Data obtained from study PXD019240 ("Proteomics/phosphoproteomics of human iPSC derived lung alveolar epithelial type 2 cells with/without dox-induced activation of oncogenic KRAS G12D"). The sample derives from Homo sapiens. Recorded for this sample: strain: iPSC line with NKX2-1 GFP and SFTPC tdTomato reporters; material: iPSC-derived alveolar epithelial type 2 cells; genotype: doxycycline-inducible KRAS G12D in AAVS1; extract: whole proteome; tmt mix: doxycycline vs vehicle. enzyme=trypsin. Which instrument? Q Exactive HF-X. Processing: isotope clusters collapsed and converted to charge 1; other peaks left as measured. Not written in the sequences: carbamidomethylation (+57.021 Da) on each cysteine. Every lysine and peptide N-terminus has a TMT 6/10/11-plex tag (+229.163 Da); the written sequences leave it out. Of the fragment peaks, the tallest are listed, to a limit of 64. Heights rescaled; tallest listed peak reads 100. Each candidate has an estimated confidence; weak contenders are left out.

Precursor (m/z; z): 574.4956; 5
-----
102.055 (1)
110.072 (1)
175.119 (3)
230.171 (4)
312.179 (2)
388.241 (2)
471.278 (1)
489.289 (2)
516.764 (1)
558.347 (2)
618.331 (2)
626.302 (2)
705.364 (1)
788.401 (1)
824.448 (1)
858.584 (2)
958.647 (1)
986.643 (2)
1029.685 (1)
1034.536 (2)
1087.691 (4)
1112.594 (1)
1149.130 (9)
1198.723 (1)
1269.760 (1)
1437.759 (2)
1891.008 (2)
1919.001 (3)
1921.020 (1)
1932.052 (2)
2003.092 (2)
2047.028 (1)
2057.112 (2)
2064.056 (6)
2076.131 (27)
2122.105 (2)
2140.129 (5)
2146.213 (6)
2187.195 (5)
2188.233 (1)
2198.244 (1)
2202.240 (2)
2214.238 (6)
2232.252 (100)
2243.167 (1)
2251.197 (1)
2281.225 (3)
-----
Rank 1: SATESTPGERGEEKPLDGQEHR (confidence 90%)
Modified residues: only the fixed ones
Chemical formula: C113[13C]8H196N34[15N]2O44
Intensity explained: 11%
Bonds covered: 8 of 21
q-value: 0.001
Organism: Homo sapiens
Observed mass: 2867.442 Da
Order taken from the database: S1-A2, T6-E12, E13-D17, G18-E20
Peak annotations:
230.171 whole tag
175.119 y1
312.179 y2
618.331 b4
489.289 b3
626.302 y5
388.241 b2
1437.759 y10
102.055 imm. E
788.401 b6-H2O
2243.167 b17
471.278 b3-H2O
705.364 b5
110.072 imm. H